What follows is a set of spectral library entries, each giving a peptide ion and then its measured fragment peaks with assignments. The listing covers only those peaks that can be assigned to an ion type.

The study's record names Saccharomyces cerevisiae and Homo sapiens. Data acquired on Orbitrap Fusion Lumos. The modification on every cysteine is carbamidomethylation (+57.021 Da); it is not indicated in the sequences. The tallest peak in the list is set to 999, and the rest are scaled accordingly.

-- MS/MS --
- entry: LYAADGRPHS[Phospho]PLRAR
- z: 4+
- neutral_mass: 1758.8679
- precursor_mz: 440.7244
                mz Relative intensity         assignment
========================================================
           249.159                999                 a2
           306.700                664             y5(2+)
           657.858                377      y12-H3PO4(2+)
           693.378                339      y13-H3PO4(2+)
           564.828                293      y10-H3PO4(2+)
           622.341                193      y11-H3PO4(2+)
           277.154                193                 b2
           495.246                167            y13(3+)
           706.847                153            y12(2+)
           175.118                151                 y1
           458.265                150       y8-H3PO4(2+)
           742.366                127            y13(2+)
           565.323                 98    y10-H3PO4(2+)+i
Chance of being right: 0.99

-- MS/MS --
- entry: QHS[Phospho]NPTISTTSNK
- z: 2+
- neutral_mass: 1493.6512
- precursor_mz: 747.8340
                mz Relative intensity         assignment
========================================================
           739.325                999     parent-NH3(2+)
           948.498                896                 y9
           637.315                762                 y6
           738.826                651     parent-H2O(2+)
           249.098                472             b2-NH3
           348.187                431                 y3
           129.102                377             y1-H2O
          1131.567                320          y11-H3PO4
          1229.538                244                y11
           530.142                230             b4-NH3
          1062.534                221                y10
           261.155                205                 y2
           248.114                197             b2-H2O
           699.347                184 parent-H3PO4(2+)+i
           266.124                166                 b2
           750.397                157                 y7
           449.237                154                 y4
           550.281                151                 y5
           634.815                151      y12-H3PO4(2+)
           698.839                145   parent-H3PO4(2+)
Chance of being right: 0.99

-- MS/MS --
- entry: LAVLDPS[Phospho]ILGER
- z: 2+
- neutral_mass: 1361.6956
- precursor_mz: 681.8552
                mz Relative intensity         assignment
========================================================
           753.424                999           y7-H3PO4
           185.128                323                 b2
           284.197                246                 b3
           868.451                243           y8-H3PO4
           851.401                212                 y7
           981.535                199           y9-H3PO4
           426.205                128             y7(2+)
          1079.513                113                 y9
           966.428                107                 y8
           157.133                 95                 a2
           328.187                 95           int. VLD
           474.266                 62                 y4
           185.165                 53         int. VL-CO
           213.159                 53            int. VL
          1080.606                 51          y10-H3PO4
           512.309                 46                 b5
           361.183                 45                 y3
          1178.583                 42                y10
           399.224                 42          int. AVLD
           754.349                 37                 y6
           656.373                 33           y6-H3PO4
           171.113                 32            int. AV
           175.119                 31                 y1
           397.280                 29                 b4
           587.352                 26                 y5
           229.119                 25            int. LD
           201.123                 24         int. LD-CO
          1249.627                 20                y11
           413.238                 20          int. ILGE
Chance of being right: 0.99

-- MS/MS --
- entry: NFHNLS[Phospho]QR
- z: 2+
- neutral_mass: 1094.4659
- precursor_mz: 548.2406
                mz Relative intensity         assignment
========================================================
           499.250                999   parent-H3PO4(2+)
           368.695                891       y6-H3PO4(2+)
           599.325                619           y5-H3PO4
           736.382                446           y6-H3PO4
           234.123                298                 a2
           110.071                200              imm H
           399.177                183                 b3
           442.229                149       y7-H3PO4(2+)
           485.282                146           y4-H3PO4
           381.166                125             b3-H2O
           303.177                104                 y2
           175.118                 80                 y1
           372.198                 72           y3-H3PO4
           120.080                 60              imm F
           417.684                 60             y6(2+)
           262.117                 53                 b2
           252.109                 52            int. HN
           834.359                 44                 y6
           285.134                 35            int. FH
           513.222                 32                 b4
           823.382                 32           b7-H3PO4
           695.328                 27           b6-H3PO4
           112.087                 21          imm R-NH3
Chance of being right: 0.99

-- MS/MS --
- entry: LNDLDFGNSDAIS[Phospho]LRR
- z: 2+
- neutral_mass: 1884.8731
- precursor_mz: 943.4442
                mz Relative intensity         assignment
========================================================
           894.453                999   parent-H3PO4(2+)
           609.321                156      y11-H3PO4(2+)
           723.376                 91      y13-H3PO4(2+)
           697.444                 83           y6-H3PO4
           343.160                 49                 b3
           175.118                 33                 y1
          1091.484                 31                b10
           780.889                 26      y14-H3PO4(2+)
          1315.626                 21                y11
          1070.566                 20          y10-H3PO4
           571.271                 19                 b5
          1217.634                 18          y11-H3PO4
           611.300                 16                 y4
           667.336                 15    y12-H3PO4(2+)+i
           666.833                 15      y12-H3PO4(2+)
           513.323                 13           y4-H3PO4
          1332.664                 13          y12-H3PO4
          1168.548                 12                y10
           795.428                 12                 y6
          1614.790                 11        b15-H3PO4+i
           444.303                 11                 y3
           228.133                 11                 b2
           837.910                 11      y15-H3PO4(2+)
          1613.789                 10          b15-H3PO4
Chance of being right: 0.99